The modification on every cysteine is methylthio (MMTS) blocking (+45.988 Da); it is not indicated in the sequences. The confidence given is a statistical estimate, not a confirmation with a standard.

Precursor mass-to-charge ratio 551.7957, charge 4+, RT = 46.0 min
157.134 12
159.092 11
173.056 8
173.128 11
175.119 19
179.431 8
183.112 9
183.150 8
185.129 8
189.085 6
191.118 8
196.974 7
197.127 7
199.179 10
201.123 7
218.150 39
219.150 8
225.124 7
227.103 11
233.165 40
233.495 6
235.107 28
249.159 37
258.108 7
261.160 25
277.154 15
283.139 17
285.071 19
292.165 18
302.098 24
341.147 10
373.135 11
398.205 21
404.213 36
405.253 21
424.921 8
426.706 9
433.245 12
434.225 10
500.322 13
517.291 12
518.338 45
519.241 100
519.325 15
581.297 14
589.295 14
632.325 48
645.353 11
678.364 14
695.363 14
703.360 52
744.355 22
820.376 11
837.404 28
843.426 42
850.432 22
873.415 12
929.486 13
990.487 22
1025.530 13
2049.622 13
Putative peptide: IYKIPDGKPENVFALN[+0.9840]GEAK - high, 99%
Mods: deamidation on N16 | Chemical formula: C101H158N24O31 | Calculated mass: 2203.1525 Da | Mass error: +0.5 ppm | Explained intensity: 47% | Bond coverage: 10 of 19
Peak assignments: 201.12 y_2-17; 218.15 y_2; 219.15 y_2 13C; 249.16 a_2; 258.11 internal-GEA; 277.15 b_2; 302.10 internal-N[+0.9840]GE; 341.15 internal-PEN; 373.14 internal-N[+0.9840]GEA; 398.21 internal-PDGK; 404.21 y_4; 405.25 b_3; 500.32 b_4-18; 518.34 b_4; 519.24 y_5; 632.33 y_6; 703.36 y_7; 850.43 y_8; 929.49 b_17(2+)

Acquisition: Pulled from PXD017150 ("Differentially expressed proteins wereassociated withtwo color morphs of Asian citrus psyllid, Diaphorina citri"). The sample was sourced from Diaphorina citri. Cleaved with trypsin. Instrument used: Q Exactive.